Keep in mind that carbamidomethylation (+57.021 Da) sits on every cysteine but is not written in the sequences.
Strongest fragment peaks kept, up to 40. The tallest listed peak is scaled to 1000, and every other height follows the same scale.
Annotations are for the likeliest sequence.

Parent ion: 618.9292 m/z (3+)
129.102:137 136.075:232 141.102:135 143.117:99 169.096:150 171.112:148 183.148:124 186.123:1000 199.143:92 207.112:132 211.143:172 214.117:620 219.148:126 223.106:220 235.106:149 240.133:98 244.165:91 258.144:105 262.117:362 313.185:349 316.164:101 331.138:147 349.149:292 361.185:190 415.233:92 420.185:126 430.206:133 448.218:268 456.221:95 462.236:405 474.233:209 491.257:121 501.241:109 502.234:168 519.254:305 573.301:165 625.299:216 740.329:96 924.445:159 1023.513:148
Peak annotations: 129.102 [y1-H2O], 258.144 [y2-H2O], 519.254 [y4-H2O], 219.148 [a2], 136.075 [imm(Y)]
Putative peptide: FVCLNCETYMNFEK 0.60
Observed mass: 1853.766 Da

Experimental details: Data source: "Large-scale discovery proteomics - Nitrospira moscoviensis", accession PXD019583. The analysed material came from Nitrospira moscoviensis. Sample details: run type: fraction series; strain: M-1; genome: NZ_CP011801.1; material: cells; medium: NOB mineral salts medium with nitrite; setting: membrane bioreactor, steady state; extract: soluble protein fraction, high pH reversed-phase fractionated; fraction: high pH fraction 6. The digestion used trypsin. Spectra were acquired on Q Exactive.